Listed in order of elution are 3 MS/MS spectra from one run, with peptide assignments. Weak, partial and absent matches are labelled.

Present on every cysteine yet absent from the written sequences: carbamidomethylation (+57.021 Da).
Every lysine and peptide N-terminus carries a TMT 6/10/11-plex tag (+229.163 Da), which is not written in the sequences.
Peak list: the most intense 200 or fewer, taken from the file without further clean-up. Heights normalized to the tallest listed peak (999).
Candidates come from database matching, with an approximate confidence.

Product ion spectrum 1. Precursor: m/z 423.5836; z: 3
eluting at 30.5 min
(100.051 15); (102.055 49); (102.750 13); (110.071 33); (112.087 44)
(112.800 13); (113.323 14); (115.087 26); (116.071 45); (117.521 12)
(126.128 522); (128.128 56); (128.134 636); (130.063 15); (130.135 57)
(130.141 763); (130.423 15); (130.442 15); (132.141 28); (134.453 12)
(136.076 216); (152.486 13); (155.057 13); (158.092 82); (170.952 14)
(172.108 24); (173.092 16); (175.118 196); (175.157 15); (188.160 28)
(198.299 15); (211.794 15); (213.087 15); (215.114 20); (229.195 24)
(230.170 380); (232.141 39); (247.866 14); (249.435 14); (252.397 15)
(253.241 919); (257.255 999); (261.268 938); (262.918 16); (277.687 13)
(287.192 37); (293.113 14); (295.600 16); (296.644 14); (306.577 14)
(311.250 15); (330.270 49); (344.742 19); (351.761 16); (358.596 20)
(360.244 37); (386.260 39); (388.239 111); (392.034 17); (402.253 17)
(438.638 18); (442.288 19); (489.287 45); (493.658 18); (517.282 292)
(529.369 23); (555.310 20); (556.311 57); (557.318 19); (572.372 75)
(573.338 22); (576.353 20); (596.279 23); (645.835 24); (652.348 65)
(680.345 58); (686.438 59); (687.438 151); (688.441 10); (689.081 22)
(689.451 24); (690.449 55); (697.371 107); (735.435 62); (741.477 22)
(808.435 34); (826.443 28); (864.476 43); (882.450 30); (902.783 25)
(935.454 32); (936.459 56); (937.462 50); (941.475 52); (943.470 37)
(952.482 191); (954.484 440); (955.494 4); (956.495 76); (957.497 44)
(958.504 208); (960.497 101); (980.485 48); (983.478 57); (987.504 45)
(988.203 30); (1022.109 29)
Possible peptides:
  GTEYKGR [0.85]
Interpreted peaks:
175.118 → y1
232.141 → y2
287.192 → b1
388.239 → b2
517.282 → b3
680.345 → b4
158.092 → y1-NH3
215.114 → y2-NH3
572.372 → y3-NH3
735.435 → y4-NH3
864.476 → y5-NH3
360.244 → a2
489.287 → a3
652.348 → a4
102.055 → imm(E)
112.087 → imm(R-NH3)
136.076 → imm(Y)
230.170 → whole tag
126.128 → reporter ion
128.128 → reporter ion
128.134 → reporter ion
130.135 → reporter ion
130.141 → reporter ion

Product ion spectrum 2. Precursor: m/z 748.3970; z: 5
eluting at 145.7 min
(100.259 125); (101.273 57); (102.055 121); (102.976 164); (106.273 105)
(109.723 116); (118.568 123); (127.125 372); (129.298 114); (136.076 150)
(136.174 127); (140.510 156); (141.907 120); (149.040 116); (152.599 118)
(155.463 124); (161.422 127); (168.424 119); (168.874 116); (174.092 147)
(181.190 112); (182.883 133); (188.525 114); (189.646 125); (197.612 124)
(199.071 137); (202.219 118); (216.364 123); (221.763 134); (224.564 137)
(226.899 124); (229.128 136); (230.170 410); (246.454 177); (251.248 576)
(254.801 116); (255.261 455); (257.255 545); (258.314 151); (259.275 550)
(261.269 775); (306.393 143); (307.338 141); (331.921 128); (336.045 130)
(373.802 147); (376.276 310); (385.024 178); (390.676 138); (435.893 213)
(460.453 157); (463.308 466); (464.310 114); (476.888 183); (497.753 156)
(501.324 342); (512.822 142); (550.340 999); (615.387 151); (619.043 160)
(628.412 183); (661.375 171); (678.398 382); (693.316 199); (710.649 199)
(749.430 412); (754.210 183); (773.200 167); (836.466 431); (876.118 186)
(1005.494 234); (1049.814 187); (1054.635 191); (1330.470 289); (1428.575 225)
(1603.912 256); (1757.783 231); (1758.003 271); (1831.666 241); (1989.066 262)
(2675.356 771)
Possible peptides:
  KGAENELFEANDRVNELSAEVQSAQSSK [0.60]
Interpreted peaks:
376.276 → y1
463.308 → y2
550.340 → y3
678.398 → y4
836.466 → y6
2675.356 → b20
661.375 → y4-NH3
102.055 → imm(E)
230.170 → whole tag
127.125 → reporter ion
464.310 → y2 13C

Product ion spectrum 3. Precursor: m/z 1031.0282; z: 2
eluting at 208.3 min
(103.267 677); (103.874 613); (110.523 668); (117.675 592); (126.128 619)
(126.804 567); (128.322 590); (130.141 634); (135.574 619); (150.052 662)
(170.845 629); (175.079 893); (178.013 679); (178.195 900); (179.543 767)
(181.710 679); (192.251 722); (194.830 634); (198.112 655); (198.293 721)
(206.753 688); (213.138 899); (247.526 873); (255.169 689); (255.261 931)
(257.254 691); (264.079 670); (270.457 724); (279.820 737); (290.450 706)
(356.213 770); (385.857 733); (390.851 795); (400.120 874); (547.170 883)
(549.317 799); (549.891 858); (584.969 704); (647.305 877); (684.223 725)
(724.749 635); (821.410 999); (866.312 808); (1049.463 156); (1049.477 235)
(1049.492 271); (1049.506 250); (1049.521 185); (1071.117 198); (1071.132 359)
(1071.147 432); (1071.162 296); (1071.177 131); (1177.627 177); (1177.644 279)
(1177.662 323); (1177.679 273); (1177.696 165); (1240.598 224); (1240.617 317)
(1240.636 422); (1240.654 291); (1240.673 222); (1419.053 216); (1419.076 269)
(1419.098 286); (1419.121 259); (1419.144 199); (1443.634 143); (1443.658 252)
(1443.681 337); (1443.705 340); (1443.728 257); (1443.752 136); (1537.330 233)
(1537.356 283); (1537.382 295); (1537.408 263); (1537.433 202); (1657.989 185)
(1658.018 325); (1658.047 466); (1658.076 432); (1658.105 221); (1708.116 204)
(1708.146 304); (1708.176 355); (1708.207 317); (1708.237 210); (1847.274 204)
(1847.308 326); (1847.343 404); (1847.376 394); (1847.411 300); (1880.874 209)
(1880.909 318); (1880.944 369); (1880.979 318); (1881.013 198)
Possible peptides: unidentified

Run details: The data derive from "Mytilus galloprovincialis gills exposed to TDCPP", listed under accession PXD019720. Organism(s): Mytilus galloprovincialis. Gill proteins extracted in urea/thiourea/CHAPS, pooled (4 gills), acetone-precipitated, reduced, alkylated, trypsin-digested, TMT6plex-labelled, high-pH reversed-phase fractionated (8 fractions); nanoLC-MS/MS on an LTQ Orbitrap Elite. Protease: trypsin. Source instrument: LTQ Orbitrap Elite.